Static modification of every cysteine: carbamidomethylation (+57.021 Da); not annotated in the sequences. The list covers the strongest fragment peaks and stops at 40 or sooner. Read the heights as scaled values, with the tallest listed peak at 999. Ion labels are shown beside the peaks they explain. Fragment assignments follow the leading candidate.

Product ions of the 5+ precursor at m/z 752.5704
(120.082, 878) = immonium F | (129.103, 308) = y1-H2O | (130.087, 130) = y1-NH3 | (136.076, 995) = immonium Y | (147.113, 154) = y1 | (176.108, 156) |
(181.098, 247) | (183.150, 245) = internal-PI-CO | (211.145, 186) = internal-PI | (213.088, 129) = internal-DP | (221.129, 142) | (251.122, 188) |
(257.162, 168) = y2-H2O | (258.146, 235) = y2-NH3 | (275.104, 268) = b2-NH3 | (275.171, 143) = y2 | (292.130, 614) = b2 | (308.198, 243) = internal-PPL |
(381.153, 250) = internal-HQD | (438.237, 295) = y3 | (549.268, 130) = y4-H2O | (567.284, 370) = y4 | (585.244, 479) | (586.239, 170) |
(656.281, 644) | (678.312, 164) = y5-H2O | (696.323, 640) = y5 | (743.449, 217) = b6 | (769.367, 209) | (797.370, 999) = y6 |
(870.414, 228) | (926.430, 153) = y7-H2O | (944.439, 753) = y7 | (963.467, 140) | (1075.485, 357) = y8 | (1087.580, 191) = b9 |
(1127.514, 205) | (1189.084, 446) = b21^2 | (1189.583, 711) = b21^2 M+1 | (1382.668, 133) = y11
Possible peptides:
#1 YQKPIIQSEYGAETIAGFHQDPPLMFTEEYQK (prob. 0.90)
Calculated monoisotopic mass: 3757.7974 Da
Matched intensity: 79%
Taxon: Homo sapiens
Observed mass: 3757.816 Da

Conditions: Species sampled: Homo sapiens. Digested with trypsin. Fragmentation | HCD.